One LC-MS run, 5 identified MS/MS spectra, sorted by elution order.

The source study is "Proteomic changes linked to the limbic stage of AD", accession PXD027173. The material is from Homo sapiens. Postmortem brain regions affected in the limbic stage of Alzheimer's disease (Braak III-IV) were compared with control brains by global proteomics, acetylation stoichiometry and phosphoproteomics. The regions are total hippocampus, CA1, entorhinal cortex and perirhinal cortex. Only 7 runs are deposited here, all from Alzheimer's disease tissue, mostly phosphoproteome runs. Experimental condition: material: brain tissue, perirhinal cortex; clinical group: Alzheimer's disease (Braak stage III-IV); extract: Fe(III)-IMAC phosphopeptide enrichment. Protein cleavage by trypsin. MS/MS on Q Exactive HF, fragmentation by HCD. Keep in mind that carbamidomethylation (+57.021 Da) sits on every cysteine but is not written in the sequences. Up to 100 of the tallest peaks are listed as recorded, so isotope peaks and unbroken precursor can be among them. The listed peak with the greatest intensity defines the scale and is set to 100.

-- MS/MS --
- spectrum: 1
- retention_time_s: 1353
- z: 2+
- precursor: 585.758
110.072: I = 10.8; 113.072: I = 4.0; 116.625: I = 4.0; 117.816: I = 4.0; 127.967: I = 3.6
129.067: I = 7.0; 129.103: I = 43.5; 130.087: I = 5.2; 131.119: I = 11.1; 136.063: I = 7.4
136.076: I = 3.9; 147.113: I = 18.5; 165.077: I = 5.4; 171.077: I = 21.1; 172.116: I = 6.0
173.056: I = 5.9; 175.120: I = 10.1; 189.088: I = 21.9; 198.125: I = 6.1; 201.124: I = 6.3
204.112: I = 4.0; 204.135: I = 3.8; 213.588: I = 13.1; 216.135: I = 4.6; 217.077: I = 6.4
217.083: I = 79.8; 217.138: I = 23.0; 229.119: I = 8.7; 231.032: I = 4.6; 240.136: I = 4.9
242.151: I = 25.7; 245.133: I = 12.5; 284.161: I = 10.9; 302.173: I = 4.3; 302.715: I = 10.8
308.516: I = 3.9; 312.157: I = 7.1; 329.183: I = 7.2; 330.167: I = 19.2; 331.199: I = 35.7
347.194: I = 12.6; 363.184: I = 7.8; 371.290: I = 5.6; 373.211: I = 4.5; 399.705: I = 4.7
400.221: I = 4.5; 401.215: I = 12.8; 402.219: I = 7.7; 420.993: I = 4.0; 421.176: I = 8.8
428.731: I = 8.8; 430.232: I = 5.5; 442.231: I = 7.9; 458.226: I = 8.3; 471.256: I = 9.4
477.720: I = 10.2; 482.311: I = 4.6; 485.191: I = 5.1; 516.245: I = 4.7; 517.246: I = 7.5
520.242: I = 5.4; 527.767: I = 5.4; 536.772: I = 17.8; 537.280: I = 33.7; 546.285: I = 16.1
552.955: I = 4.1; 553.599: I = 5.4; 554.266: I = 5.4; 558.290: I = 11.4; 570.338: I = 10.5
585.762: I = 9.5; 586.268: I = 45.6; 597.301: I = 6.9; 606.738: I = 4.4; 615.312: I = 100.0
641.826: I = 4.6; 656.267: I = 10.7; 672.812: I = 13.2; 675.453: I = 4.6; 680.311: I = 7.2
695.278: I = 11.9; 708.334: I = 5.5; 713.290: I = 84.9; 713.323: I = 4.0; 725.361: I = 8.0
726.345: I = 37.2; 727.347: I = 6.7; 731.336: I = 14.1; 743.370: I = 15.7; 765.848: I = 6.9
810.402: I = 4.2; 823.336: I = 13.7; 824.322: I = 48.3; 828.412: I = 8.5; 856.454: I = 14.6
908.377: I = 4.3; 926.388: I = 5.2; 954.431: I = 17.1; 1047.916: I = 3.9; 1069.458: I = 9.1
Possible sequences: {"TDLQGSAS[Phospho]PSK": "near certain"}
Backbone bonds with an ion: 7 of 10; Neutral mass: 1169.501 Da; Residues the ladder does not order: S6-S8, P9-S10
Peak annotations:
- 615.312: y7-98
- 713.290: y7
- 217.083: b2
- 824.322: y8-17
- 129.103: y1-18
- 331.199: y3
- 242.151: internal LQ
- 189.088: a2
- 330.167: b3
- 147.113: y1
- 536.772: precursor-98^2+
- 954.431: y9
- 743.370: y8-98
- 856.454: y9-98
- 823.336: y8-18
- 695.278: y7-18
- 558.290: y6-98
- 656.267: y6
- 477.720: y9^2+
- 585.762: precursor^2+
- 471.256: y5-98
- 1069.458: y10
- 421.176: y8^2+
- 428.731: y9-98^2+
- 229.119: internal DL
- 458.226: b4
- 312.157: b3-18
- 201.124: internal DL-28
- 430.232: a4
- 130.087: y1-17
- 216.135: y2-18
- 400.221: y4-98
- 302.173: a3

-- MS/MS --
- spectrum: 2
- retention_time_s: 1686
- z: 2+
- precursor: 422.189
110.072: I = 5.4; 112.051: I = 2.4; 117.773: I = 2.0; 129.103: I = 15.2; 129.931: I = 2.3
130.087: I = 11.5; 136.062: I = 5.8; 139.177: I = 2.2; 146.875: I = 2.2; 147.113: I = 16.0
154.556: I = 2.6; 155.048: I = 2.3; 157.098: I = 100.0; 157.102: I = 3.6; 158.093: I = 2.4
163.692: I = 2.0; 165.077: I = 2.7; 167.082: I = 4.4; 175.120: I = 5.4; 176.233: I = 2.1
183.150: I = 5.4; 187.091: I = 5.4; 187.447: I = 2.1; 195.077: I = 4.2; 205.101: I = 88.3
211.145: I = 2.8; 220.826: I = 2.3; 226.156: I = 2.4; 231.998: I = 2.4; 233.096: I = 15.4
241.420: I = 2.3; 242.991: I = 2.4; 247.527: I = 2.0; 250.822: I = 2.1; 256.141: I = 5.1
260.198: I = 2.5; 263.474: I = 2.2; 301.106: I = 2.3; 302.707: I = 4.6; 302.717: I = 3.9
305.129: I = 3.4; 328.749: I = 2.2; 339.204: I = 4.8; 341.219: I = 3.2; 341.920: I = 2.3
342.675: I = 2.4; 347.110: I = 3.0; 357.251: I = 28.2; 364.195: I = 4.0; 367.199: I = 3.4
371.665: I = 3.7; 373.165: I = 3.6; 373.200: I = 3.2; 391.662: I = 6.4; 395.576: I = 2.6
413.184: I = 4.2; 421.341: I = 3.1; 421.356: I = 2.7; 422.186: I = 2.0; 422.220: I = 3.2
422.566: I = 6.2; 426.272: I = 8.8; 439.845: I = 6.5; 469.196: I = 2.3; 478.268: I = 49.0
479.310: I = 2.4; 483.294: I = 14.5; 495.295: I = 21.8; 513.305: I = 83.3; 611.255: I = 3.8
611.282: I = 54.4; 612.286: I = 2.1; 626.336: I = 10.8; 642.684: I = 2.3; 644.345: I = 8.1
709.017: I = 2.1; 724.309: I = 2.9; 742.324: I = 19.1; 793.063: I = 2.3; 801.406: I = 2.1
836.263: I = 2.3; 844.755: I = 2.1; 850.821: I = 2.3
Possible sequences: {"TMSS[Phospho]PIK": "very likely"}
Backbone bonds with an ion: 5 of 6; Neutral mass: 842.363 Da; Residues the ladder does not order: S3-S4
Peak annotations:
- 205.101: a2
- 513.305: y5-98
- 611.282: y5
- 357.251: y3
- 742.324: y6
- 147.113: y1
- 233.096: b2
- 129.103: y1-18
- 130.087: y1-17
- 426.272: y4-98
- 644.345: y6-98
- 183.150: internal PI-28
- 413.184: precursor-18^2+
- 371.665: y6^2+
- 373.200: precursor-98^2+
- 724.309: y6-18
- 211.145: internal PI
- 260.198: y2
- 612.286: y5 M+1
- 422.186: precursor^2+

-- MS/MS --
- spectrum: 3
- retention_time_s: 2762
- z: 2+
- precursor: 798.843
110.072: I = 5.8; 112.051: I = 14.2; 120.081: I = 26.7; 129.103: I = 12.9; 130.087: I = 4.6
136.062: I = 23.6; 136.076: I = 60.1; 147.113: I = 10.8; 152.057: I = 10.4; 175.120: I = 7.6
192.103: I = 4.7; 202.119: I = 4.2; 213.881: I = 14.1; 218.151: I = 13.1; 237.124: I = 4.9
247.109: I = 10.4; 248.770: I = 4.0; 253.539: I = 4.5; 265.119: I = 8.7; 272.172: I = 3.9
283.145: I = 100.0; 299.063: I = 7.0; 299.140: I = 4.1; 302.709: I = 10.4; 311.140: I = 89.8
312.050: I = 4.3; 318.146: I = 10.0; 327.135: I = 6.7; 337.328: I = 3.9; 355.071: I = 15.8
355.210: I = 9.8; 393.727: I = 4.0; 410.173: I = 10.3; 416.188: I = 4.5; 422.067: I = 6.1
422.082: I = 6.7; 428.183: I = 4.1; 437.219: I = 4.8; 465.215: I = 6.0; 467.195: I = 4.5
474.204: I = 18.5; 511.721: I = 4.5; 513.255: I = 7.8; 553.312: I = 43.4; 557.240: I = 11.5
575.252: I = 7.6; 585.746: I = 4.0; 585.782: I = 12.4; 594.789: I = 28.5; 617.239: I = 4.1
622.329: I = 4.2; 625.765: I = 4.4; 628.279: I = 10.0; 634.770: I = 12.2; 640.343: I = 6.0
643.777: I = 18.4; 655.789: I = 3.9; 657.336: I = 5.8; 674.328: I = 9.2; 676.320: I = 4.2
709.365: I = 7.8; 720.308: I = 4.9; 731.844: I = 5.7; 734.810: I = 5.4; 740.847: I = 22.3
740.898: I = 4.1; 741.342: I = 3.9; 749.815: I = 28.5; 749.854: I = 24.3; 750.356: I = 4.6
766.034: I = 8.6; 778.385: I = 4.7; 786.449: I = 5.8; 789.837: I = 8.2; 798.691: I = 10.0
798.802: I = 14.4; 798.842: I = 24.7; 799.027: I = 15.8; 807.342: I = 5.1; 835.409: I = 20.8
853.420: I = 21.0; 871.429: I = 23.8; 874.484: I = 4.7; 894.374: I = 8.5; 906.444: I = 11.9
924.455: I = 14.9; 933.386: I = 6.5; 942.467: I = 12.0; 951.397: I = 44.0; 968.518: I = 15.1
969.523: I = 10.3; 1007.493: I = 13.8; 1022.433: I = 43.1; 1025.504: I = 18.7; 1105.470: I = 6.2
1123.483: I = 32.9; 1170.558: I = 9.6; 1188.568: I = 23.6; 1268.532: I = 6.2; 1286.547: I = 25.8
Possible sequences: {"FYYTAGSSS[Phospho]PTHAK": "very likely", "FYYTAGSS[Phospho]SPTHAK": "long shot"}
Backbone bonds with an ion: 11 of 13; Neutral mass: 1595.671 Da; Residues the ladder does not order: F1-Y2, P10-T11
Peak annotations (top candidate):
- 283.145: a2
- 311.140: b2
- 136.076: Imm-Y
- 951.397: y9
- 553.312: y5
- 1022.433: y10
- 1123.483: y11
- 594.789: y12-98^2+
- 120.081: Imm-F
- 1286.547: y12
- 798.842: precursor^2+
- 749.854: precursor-98^2+
- 1188.568: y12-98
- 853.420: y9-98
- 1025.504: y11-98
- 474.204: b3
- 643.777: y12^2+
- 924.455: y10-98
- 218.151: y2
- 129.103: y1-18
- 634.770: y12-18^2+
- 557.240: b4-18
- 147.113: y1
- 247.109: internal YT-18
- 410.173: internal YYT-18
- 628.279: b5-18
- 355.210: y3
- 265.119: internal YT
- 894.374: y8
- 789.837: precursor-18^2+
- 513.255: y11-98^2+
- 709.365: y7-98
- 575.252: b4
- 327.135: internal YY
- 933.386: y9-18
- 1105.470: y11-18
- 1268.532: y12-18
- 110.072: Imm-H
- 807.342: y7
- 237.124: internal YT-28
- 720.308: y6
- 750.356: precursor-98^2+ M+1
- 130.087: y1-17
- 467.195: y9-18^2+
- 511.721: y10^2+
- 622.329: y6-98
- 676.320: y13-98^2+
- 299.140: internal YY-28
- 428.183: internal YYT

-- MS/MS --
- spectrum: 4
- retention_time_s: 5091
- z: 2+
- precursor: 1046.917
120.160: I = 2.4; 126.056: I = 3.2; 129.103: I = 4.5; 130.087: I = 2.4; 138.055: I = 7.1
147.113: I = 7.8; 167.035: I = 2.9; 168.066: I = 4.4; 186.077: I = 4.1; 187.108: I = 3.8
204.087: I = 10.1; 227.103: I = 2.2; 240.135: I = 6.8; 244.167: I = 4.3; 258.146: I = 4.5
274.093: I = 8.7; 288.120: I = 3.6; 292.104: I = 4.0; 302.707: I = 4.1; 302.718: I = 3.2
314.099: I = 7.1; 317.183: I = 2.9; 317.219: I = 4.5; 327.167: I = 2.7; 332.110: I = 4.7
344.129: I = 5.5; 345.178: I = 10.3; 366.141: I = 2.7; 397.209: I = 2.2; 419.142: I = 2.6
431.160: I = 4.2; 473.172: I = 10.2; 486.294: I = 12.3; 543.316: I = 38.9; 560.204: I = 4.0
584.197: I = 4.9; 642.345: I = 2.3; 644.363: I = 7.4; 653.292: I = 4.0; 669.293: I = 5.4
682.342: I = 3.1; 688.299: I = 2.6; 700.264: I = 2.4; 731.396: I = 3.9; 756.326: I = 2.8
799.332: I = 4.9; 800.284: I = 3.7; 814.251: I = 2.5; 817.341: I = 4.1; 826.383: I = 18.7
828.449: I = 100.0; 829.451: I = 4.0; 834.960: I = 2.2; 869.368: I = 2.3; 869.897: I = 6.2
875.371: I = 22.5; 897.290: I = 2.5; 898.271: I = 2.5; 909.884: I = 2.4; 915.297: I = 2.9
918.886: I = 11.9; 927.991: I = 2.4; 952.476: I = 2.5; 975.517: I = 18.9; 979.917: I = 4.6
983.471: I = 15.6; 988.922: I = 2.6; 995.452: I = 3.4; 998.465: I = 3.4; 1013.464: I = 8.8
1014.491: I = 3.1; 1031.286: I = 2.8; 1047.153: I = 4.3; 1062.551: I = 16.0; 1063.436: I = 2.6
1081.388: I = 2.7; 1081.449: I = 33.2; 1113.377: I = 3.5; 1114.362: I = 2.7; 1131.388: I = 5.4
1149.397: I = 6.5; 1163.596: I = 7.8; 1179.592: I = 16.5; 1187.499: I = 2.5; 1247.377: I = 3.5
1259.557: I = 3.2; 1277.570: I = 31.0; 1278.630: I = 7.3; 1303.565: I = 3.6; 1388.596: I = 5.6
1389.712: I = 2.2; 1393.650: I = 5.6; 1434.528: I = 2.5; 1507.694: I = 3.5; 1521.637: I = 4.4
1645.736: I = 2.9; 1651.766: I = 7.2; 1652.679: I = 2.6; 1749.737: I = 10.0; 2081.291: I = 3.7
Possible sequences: {"DSESS[Phospho]NDDTSFPSTPEGIK": "very likely", "DSES[Phospho]SNDDTSFPSTPEGIK": "long shot"}
Backbone bonds with an ion: 14 of 18; Neutral mass: 2091.819 Da; Residues the ladder does not order: D1-E3, P15-E16, G17-I18
Peak annotations (top candidate):
- 828.449: y8
- 543.316: y5
- 975.517: y9
- 1062.551: y10
- 147.113: y1
- 1163.596: y11
- 644.363: y6
- 1278.630: y12
- 314.099: b3-18
- 1393.650: y13
- 332.110: b3
- 317.219: y3
- 129.103: y1-18
- 829.451: y8 M+1
- 731.396: y7
- 1247.377: b11-18
- 1507.694: y14
- 1031.286: b9
- 419.142: b4
- 130.087: y1-17
- 397.209: internal PEGI

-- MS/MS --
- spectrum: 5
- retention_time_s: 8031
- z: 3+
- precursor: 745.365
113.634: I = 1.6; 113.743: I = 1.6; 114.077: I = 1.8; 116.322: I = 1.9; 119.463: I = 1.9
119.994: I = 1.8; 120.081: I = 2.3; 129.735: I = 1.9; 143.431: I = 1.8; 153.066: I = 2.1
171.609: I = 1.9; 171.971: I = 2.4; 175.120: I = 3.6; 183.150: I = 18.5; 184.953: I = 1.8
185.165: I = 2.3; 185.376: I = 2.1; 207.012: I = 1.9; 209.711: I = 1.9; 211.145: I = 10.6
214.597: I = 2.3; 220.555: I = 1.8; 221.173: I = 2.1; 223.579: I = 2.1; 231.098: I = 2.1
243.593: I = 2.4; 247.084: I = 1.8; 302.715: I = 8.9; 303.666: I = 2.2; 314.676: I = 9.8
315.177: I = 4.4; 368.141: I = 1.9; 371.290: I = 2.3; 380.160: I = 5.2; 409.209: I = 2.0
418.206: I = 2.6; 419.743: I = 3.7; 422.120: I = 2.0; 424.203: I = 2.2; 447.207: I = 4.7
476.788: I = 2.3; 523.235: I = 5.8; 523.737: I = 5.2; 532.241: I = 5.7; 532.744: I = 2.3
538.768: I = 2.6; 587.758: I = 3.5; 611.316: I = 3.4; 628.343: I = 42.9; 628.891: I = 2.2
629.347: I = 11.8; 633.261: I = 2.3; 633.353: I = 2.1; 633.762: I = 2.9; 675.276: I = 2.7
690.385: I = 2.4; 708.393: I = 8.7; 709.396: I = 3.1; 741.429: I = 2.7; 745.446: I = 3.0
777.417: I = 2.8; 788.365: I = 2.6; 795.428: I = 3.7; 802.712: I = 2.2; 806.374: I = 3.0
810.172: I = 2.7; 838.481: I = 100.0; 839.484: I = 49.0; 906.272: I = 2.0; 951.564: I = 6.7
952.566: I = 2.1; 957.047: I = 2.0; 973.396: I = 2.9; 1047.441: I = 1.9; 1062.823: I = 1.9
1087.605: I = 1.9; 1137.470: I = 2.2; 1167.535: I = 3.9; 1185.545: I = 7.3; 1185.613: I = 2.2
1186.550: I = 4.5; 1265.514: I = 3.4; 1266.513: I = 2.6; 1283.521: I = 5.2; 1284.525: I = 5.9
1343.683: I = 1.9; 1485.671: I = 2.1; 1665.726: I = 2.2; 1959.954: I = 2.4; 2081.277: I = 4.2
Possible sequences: {"VLS[Phospho]PESLSCTEIPIPLNER": "near certain"}
Backbone bonds with an ion: 8 of 18; Neutral mass: 2233.073 Da; Residues the ladder does not order: V1-S3, P4-L7, S8-E11, P15-L16, N17-E18
Peak annotations:
- 838.481: y7
- 839.484: y7 M+1
- 628.343: y5
- 183.150: internal IP-28
- 629.347: y5 M+1
- 211.145: internal IP
- 314.676: y5^2+
- 708.393: b7-98
- 1185.545: b11-98
- 951.564: y8
- 1284.525: b11 M+1
- 1283.521: b11
- 380.160: b3
- 1186.550: b11-98 M+1
- 315.177: y5^2+ M+1
- 795.428: b8-98
- 419.743: y7^2+
- 175.120: y1
- 1265.514: b11-18
- 611.316: y5-17
- 709.396: b7-98 M+1
- 806.374: b7
- 675.276: b6-18
- 741.429: y6
- 788.365: b7-18
- 418.206: y3
- 1266.513: b11-18 M+1
- 185.165: a2
- 952.566: y8 M+1
- 231.098: internal TE